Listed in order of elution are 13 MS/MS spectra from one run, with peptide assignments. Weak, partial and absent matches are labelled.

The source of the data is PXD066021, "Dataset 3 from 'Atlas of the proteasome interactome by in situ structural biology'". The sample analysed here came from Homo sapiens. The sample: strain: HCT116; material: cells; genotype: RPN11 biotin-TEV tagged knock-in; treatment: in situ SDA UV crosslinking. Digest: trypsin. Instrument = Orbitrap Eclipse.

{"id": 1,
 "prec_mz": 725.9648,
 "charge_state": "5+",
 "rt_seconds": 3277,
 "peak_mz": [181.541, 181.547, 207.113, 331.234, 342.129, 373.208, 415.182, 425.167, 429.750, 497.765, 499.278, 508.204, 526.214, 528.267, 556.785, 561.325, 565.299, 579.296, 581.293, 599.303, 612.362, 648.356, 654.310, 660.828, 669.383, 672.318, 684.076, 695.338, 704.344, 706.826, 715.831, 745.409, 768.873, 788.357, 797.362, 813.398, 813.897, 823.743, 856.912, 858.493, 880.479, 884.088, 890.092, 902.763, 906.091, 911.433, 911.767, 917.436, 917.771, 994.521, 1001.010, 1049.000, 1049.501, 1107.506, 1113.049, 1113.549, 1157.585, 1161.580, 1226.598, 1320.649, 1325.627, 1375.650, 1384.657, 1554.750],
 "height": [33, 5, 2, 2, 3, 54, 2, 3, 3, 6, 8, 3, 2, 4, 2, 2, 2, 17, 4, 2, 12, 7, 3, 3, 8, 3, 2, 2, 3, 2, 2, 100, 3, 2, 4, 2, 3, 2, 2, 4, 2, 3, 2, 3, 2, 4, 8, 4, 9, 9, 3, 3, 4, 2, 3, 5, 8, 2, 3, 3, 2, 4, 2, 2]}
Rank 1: RGWVLGPNNYYSFASQQQKPEDTTIPSTELAK (confidence 0.99)
Modified residues: none
Formula: C162H245N43O52
Calculated monoisotopic mass: 3624.7849 Da
From protein: 26S proteasome non-ATPase regulatory subunit 8 (PSMD8, P48556)
Assigned peaks: y3 331.23, internal PED 342.13, y7++ 373.21, internal PSTE 415.18, y8++ 429.75, b9++ 497.77, b4 499.28, internal PSTEL 528.27, y5 561.33, b10++ 579.30, internal PSTELA 599.30, b5 612.36, y6 648.36, b11++ 660.83, b6 669.38, b12-H2O++ 695.34, b12++ 704.34, y7 745.41, b13-H2O++ 768.87, b14++ 813.40, b14++ isotope 813.90, y22+++ 823.74, b15++ 856.91, y8 858.49, b8 880.48, b9 994.52, y18++ 1001.01, b18++ 1049.00, b18++ isotope 1049.50, b19++ 1113.05, b19++ isotope 1113.55, b10 1157.59, b20++ 1161.58, y22-NH3++ 1226.60, b11 1320.65, b23-NH3++ 1325.63, b24-H2O++ 1375.65, b24++ 1384.66, b13 1554.75

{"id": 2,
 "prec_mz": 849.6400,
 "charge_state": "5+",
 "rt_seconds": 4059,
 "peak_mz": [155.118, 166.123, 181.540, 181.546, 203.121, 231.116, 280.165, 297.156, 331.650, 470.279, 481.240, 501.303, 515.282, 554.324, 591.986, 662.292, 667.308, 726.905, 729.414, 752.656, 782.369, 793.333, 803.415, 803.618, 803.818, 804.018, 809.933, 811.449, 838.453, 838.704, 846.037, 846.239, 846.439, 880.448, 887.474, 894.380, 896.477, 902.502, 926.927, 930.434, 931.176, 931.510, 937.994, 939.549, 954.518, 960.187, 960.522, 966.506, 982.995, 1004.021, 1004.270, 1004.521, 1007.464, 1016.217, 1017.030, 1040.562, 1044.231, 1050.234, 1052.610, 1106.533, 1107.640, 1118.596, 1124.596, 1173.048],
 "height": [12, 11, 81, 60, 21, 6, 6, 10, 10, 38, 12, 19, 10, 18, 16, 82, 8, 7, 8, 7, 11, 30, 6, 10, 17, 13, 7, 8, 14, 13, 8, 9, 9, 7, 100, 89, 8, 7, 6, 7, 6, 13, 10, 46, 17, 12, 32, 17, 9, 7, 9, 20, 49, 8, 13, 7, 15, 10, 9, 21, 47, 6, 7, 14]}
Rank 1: unassigned

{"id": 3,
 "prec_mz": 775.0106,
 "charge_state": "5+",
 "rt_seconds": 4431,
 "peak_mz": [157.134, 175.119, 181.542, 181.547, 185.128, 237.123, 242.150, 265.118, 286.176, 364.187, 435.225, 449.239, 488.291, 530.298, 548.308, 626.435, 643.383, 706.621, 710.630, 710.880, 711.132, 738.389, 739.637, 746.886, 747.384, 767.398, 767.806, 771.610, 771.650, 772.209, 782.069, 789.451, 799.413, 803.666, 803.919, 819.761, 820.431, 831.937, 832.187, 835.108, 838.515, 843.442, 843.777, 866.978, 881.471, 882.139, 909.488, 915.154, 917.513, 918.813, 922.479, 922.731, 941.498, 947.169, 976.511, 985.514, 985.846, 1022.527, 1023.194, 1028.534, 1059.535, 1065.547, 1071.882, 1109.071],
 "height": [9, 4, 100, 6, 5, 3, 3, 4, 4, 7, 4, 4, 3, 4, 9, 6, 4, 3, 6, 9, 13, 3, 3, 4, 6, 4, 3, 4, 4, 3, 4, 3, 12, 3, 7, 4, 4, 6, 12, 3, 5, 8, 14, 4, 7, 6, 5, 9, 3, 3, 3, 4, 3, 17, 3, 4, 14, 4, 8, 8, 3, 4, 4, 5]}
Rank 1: ALTYVIQQDPTLALQHQMTIIEC[+57.0215]LDHPDPIIKR (confidence 0.90)
Modified residues: carbamidomethylation on C23
Formula: C172H280N46O51S2
Calculated monoisotopic mass: 3870.0172 Da
From protein: AP-4 complex subunit epsilon-1 (AP4E1, Q9UPM8)
Assigned peaks: a2 157.13, y1 175.12, b2 185.13, b3 286.18, internal TYV 364.19, b4 449.24, y8++ 488.29, b5-H2O 530.30, b5 548.31, y5 626.44, b6-H2O 643.38, y12++ 746.89, y12++ isotope 747.38, precursor-NH3^5 771.61, y19+++ 782.07, b7 789.45, y20+++ 819.76, y7 838.52, y21+++ 843.44, y21+++ isotope 843.78, b8 917.51, y24+++ 947.17, y25+++ 985.51

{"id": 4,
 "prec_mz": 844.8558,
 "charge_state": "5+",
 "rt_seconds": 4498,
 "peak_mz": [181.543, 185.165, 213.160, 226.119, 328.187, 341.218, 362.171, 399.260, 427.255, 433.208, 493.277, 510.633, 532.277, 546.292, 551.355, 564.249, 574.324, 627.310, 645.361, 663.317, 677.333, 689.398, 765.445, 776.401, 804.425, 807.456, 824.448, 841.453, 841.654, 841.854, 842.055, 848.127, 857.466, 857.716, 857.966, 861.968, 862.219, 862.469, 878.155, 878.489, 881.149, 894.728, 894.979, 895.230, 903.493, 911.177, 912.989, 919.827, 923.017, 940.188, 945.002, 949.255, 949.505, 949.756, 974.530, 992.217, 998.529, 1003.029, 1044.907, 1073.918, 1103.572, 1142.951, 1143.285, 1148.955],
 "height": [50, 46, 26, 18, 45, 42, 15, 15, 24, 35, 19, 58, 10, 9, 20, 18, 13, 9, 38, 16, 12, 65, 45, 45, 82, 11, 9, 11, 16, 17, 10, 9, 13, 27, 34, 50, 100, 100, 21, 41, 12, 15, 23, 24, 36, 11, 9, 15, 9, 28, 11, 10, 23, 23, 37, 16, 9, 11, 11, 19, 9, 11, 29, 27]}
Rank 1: none found

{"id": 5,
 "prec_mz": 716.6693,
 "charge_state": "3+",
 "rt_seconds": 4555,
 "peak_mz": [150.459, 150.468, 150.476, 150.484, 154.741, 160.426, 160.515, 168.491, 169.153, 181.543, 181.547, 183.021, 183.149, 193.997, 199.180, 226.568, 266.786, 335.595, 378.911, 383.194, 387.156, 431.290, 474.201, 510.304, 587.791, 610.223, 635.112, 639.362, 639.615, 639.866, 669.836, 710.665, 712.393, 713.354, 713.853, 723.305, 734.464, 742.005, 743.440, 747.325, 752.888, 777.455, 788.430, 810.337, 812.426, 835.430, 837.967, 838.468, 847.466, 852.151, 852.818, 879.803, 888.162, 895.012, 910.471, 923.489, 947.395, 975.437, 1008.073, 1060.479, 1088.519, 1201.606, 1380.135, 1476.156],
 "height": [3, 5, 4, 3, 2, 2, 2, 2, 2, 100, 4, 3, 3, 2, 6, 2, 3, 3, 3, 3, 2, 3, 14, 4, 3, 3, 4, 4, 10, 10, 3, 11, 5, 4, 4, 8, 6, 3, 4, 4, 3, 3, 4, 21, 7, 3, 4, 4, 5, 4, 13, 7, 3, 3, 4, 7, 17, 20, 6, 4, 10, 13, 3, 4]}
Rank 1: none found

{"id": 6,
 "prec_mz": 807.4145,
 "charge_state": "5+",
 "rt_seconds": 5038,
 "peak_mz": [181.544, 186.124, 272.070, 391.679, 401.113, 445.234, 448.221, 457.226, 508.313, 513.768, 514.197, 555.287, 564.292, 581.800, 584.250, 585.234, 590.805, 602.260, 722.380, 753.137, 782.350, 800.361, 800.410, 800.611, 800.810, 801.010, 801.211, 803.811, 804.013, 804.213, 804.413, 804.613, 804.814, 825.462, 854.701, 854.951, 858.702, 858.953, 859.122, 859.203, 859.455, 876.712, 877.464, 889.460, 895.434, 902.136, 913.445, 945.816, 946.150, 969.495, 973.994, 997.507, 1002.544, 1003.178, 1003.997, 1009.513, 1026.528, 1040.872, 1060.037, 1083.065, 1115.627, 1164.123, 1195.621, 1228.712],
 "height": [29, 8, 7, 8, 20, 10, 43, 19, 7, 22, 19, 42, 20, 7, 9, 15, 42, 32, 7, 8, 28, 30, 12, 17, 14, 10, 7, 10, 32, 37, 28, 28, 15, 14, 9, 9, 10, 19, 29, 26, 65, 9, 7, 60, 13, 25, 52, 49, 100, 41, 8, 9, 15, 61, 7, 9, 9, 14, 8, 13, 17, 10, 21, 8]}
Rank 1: QC[+57.0215]ELAPTLLTAMEGKPQPQQDSLMHLLIPTLFHM[+15.9949]K (confidence 0.90)
Modified residues: carbamidomethylation on C2 and oxidation on M34
Formula: C178H290N46O52S4
Calculated monoisotopic mass: 4032.0345 Da
From protein: Proteasome adapter and scaffold protein ECM29 (ECPAS, Q5VYK3)
Assigned peaks: internal GK 186.12, b2-NH3 272.07, b3-NH3 401.11, y7++ 445.23, b4-NH3 514.20, b5-H2O 584.25, b5-NH3 585.23, b5 602.26, y18+++ 722.38, b7-H2O 782.35, b7 800.36, precursor-H2O^5 803.81, precursor-NH3^5 804.01, precursor-NH3^5 isotope 804.21, precursor-NH3^5 2nd isotope 804.41, precursor-NH3^5 3rd isotope 804.61, y7-CH4SO 825.46, y22+++ 859.12, y22+++ isotope 859.46, y7 889.46, b8-H2O 895.43, y23+++ 902.14, b8 913.45, y24+++ 945.82, y24+++ isotope 946.15, y25+++ 969.50, y8 1002.54, y26+++ 1003.18, b9 1026.53, y27+++ 1040.87, y18++ 1083.07, y9 1115.63, y20++ 1195.62, y10 1228.71

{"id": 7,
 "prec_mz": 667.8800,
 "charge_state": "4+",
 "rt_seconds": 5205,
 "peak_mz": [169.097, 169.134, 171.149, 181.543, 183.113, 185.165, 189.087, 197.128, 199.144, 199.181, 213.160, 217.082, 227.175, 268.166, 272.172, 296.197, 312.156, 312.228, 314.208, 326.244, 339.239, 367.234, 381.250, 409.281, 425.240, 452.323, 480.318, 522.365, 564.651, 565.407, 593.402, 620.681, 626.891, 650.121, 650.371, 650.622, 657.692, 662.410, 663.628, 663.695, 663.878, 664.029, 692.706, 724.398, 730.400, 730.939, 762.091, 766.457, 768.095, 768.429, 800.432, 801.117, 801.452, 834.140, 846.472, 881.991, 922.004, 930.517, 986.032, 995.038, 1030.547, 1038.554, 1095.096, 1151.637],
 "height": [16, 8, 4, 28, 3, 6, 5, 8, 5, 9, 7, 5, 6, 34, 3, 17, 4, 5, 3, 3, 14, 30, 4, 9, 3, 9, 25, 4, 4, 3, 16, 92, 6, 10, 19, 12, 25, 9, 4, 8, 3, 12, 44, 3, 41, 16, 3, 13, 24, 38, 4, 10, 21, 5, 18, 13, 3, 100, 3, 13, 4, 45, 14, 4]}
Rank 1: APVVLLSEPAC[+57.0215]AHALEALATLLRPR (confidence 0.99)
Modified residues: carbamidomethylation on C11
Formula: C119H202N34O33S
Calculated monoisotopic mass: 2667.4894 Da
From protein: 2-(3-amino-3-carboxypropyl)histidine synthase subunit 2 (DPH2, Q9BQC3)
Assigned peaks: b2 169.10, internal PV-CO 169.13, internal VV-CO 171.15, internal VL-CO 185.17, internal SE-CO 189.09, internal PV 197.13, internal VV 199.14, internal LL-CO 199.18, internal VL 213.16, internal SE 217.08, internal LL 227.18, b3 268.17, y2 272.17, internal PVV 296.20, internal VVL 312.23, internal LLS 314.21, internal VLL 326.24, a4 339.24, b4 367.23, internal PVVL 409.28, a5 452.32, b5 480.32, internal PVVLL 522.37, y15+++ 564.65, a6 565.41, b6 593.40, y17+++ 620.68, y11++ 626.89, y24++++ 650.12, y24++++ isotope 650.37, y24++++ 2nd isotope 650.62, y12++ 662.41, precursor-NH3++++ 663.63, y18+++ 663.70, precursor-NH3++++ isotope 663.88, y18+++ isotope 664.03, y19+++ 692.71, y20+++ 730.40, y13++ 730.94, y14++ 766.46, y21+++ 768.10, y21+++ isotope 768.43, y22+++ 801.12, y22+++ isotope 801.45, y23+++ 834.14, y15++ 846.47, y16++ 881.99, y17++ 930.52, y18-H2O++ 986.03, y18++ 995.04, y19++ 1038.55, y20++ 1095.10, y21++ 1151.64

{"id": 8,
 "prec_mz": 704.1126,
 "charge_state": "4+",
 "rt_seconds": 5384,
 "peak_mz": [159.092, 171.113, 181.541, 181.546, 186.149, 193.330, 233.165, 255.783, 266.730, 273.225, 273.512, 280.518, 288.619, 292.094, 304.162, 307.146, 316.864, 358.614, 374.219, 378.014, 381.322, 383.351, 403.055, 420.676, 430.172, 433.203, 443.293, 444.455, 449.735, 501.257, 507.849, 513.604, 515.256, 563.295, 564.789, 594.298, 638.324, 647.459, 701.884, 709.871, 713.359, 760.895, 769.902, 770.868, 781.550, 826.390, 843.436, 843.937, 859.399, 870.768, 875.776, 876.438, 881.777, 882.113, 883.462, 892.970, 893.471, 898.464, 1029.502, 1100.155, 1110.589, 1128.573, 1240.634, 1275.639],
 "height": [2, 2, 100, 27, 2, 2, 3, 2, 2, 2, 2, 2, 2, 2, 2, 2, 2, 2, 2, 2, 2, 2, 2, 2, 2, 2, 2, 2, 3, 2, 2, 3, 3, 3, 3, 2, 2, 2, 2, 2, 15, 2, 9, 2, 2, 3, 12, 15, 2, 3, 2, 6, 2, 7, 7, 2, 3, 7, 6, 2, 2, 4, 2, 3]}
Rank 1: AVQDKLDQMVFIWENIHTLVEER (confidence 0.90)
Modified residues: none
Formula: C126H197N33O38S
Calculated monoisotopic mass: 2812.4218 Da
From protein: Dystonin (DST, Q03001)
Assigned peaks: W immonium 159.09, b2 171.11, y2 304.16, internal WEN 430.17, y3 433.20, b8++ 449.74, y12+++ 513.60, b9++ 515.26, b10++ 564.79, b11++ 638.32, y11++ 713.36, y12-H2O++ 760.90, y12++ 769.90, y13++ 843.44, y13++ isotope 843.94, y21+++ 881.78, y7 883.46, y14++ 892.97, y14++ isotope 893.47, b8 898.46, b9 1029.50, y9 1110.59, b10 1128.57, b11 1275.64

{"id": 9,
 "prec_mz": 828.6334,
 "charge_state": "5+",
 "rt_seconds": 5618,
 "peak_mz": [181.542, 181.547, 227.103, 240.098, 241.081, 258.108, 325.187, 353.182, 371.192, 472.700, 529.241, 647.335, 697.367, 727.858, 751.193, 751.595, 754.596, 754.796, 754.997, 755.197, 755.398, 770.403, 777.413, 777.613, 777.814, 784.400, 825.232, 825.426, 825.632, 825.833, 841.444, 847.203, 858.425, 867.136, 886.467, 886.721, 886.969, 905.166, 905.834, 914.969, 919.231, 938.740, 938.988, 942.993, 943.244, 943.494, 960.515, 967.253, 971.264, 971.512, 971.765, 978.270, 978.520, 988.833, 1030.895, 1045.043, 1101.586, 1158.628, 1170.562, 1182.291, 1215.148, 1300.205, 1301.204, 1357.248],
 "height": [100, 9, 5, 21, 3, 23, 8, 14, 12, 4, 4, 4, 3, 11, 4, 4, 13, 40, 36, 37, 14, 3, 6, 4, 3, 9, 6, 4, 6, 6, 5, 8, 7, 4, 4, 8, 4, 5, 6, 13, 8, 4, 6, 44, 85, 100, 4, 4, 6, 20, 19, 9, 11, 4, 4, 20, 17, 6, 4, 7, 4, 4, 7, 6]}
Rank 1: EQLPESAYMHQLLGLNLLFLLSQNRVAEFHTELER (confidence 0.90)
Modified residues: none
Formula: C186H292N50O55S
Calculated monoisotopic mass: 4138.1310 Da
From protein: 26S proteasome non-ATPase regulatory subunit 8 (PSMD8, P48556)
Assigned peaks: b2-H2O 240.10, b2-NH3 241.08, b2 258.11, b3-H2O 353.18, b3 371.19, y5 647.34, y32^5 754.60, y32^5 isotope 754.80, y32^5 2nd isotope 755.00, y32^5 3rd isotope 755.20, y6 784.40, precursor-NH3^5 825.23, precursor-NH3^5 isotope 825.43, precursor-NH3^5 2nd isotope 825.63, precursor-NH3^5 3rd isotope 825.83, y14++ 858.43, y22+++ 867.14, y15++ 914.97, y16++ 971.51, y26+++ 1030.90, y17++ 1045.04, y18++ 1101.59, y20++ 1215.15, y22++ 1300.21

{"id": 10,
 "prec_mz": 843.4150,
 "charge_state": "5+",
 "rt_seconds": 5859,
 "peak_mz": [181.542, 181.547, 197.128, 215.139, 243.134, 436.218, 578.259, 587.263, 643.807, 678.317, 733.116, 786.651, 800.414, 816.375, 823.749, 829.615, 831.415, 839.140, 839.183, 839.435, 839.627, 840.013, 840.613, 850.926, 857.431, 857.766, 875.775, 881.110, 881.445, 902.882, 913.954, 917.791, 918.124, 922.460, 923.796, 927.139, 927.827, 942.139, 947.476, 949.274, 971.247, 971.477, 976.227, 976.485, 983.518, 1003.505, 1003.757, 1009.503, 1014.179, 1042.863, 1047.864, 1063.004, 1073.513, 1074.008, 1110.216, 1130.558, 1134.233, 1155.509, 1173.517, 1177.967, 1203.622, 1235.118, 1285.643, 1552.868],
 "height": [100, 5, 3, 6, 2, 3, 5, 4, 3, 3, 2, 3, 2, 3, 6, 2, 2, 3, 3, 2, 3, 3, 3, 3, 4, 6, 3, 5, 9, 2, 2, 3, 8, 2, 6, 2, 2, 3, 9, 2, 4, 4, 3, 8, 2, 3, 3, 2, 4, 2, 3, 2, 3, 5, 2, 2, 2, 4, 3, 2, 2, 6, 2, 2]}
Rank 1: ELAC[+57.0215]AGNVADATLSAQATPLLHALTAAHAYIM[+15.9949]MFVHTC[+57.0215]R (confidence 0.45); or ELAC[+57.0215]AGNVADATLSAQATPLLHALTAAHAYIMM[+15.9949]FVHTC[+57.0215]R (confidence 0.45)
From protein: E3 ubiquitin-protein ligase HUWE1 (HUWE1, Q7Z6Z7)
Assigned peaks for the first candidate: a2 215.14, b2 243.13, y21+++ 823.75, precursor-NH3^5 840.01, y22+++ 857.43, y22+++ isotope 857.77, y23+++ 881.11, y23+++ isotope 881.45, b28+++ 923.80, b29+++ 947.48, y26+++ 976.49, y27+++ 1014.18, y28+++ 1047.86, y18++ 1073.51, y18++ isotope 1074.01, b12-H2O 1155.51, b12 1173.52, y21++ 1235.12, y22++ 1285.64

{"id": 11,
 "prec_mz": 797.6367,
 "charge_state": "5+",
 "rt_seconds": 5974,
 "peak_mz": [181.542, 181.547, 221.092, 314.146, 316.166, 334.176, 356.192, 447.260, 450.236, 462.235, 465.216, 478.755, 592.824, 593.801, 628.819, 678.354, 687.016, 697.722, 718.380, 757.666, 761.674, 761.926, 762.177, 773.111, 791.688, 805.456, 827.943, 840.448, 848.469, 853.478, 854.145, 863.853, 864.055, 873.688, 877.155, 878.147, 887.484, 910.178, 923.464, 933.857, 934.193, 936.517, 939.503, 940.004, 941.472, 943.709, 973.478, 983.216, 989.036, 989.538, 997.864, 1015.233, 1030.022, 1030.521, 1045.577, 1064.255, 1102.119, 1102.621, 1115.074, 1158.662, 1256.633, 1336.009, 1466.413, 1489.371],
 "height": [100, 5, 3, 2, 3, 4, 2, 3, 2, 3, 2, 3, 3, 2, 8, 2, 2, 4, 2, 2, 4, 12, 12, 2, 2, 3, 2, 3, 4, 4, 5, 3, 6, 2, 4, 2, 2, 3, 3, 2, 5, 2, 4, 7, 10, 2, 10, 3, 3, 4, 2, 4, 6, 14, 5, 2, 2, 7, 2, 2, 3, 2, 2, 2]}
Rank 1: EPLQQPTFPFAVANQLLLVSLLEHLSHVHEPNPLR (confidence 0.90)
Modified residues: none
Formula: C184H287N49O50
Calculated monoisotopic mass: 3983.1421 Da
From protein: Eukaryotic translation initiation factor 2-alpha kinase 1 (EIF2AK1, Q9BQI3)
Assigned peaks: b4-H2O 450.24, y12++ 718.38, y22+++ 853.48, y23+++ 877.16, y24+++ 910.18, b8-H2O 923.46, y25+++ 933.86, y25+++ isotope 934.19, y16++ 939.50, y16++ isotope 940.00, b8 941.47, y17++ 989.04, y17++ isotope 989.54, y27+++ 1015.23, y18++ 1045.58, y28+++ 1064.26, y19++ 1102.12, y20++ 1158.66, b11 1256.63

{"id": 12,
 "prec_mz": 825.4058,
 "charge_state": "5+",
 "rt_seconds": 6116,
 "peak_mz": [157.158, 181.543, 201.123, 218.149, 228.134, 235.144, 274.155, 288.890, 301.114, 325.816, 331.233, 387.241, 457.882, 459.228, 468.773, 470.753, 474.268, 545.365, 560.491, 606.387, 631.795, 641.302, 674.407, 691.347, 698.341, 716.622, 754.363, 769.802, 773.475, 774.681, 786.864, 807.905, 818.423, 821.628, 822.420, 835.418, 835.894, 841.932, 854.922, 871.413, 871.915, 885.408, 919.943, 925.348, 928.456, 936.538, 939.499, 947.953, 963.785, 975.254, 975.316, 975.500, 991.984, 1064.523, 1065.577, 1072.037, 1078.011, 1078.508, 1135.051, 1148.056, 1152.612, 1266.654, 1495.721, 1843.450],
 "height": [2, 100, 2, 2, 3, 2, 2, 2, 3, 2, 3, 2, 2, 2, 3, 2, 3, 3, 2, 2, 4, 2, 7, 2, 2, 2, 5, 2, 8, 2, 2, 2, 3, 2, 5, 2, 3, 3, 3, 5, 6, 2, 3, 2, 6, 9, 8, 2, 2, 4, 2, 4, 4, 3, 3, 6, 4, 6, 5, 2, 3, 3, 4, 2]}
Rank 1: VFYHLGAFEESLNYALGAGDLFNVNDNSEYVETIIAK (confidence 0.99)
Modified residues: none
Formula: C189H276N44O60
Calculated monoisotopic mass: 4121.9898 Da
From protein: 26S proteasome non-ATPase regulatory subunit 1 (PSMD1, Q99460)
Assigned peaks: y2-NH3 201.12, y2 218.15, internal GAGD 301.11, y3 331.23, y7++ 387.24, y8++ 468.77, internal LFNV 474.27, y5 545.37, b11-H2O++ 631.80, y6 674.41, y12++ 691.35, b13++ 754.36, y7 773.48, b14++ 835.89, y15++ 854.92, b15++ 871.41, b15++ isotope 871.92, y16-NH3++ 919.94, y16++ 928.46, y8 936.54, b17-NH3++ 947.95, b18++ 991.98, b9 1064.52, y9 1065.58, b20++ 1078.01, b20++ isotope 1078.51, y21++ 1135.05, y10 1152.61, y11 1266.65, y13 1495.72

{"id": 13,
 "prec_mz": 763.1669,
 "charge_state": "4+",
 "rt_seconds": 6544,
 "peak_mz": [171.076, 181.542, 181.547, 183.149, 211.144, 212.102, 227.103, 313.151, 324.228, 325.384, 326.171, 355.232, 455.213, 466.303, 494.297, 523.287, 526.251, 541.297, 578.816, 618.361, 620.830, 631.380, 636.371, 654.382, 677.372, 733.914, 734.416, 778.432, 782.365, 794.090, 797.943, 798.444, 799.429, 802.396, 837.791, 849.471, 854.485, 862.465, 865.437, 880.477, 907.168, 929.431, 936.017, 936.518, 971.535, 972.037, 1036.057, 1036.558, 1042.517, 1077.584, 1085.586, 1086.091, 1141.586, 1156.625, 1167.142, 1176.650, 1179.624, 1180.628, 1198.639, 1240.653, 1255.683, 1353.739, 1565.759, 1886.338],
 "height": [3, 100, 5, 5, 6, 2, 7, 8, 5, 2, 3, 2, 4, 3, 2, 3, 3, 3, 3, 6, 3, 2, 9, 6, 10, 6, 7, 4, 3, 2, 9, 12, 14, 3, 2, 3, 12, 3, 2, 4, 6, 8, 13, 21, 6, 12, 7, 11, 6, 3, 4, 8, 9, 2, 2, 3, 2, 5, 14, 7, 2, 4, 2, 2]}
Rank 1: AASTPLLPEVEAYLQLLVVIFMM[+15.9949]NSKR (confidence 0.65); or AASTPLLPEVEAYLQLLVVIFM[+15.9949]MNSKR (confidence 0.35)
From protein: 26S proteasome non-ATPase regulatory subunit 3 (PSMD3, O43242)
Assigned peaks for the first candidate: internal PL-CO 183.15, internal PL 211.14, b3-H2O 212.10, internal PE 227.10, b4-H2O 313.15, internal PLL 324.23, internal PEV 326.17, internal LQL 355.23, internal PEVE 455.21, b6-H2O 523.29, internal PEVEA 526.25, b6 541.30, y10++ 620.83, b7-H2O 636.37, b7 654.38, y11++ 677.37, y12++ 733.91, y12++ isotope 734.42, y6 782.37, y13++ 797.94, y13++ isotope 798.44, y20+++ 799.43, y14++ 854.49, b9-H2O 862.47, y7-CH4SO 865.44, b9 880.48, y23+++ 907.17, y7 929.43, y15++ 936.02, y15++ isotope 936.52, y16++ 971.54, y16++ isotope 972.04, y17++ 1036.06, y17++ isotope 1036.56, y8 1042.52, y9-CH4SO 1077.58, y18++ 1085.59, y18++ isotope 1086.09, y9 1141.59, y10-CH4SO 1176.65, b12 1179.62, y20++ 1198.64, y10 1240.65, y11 1353.74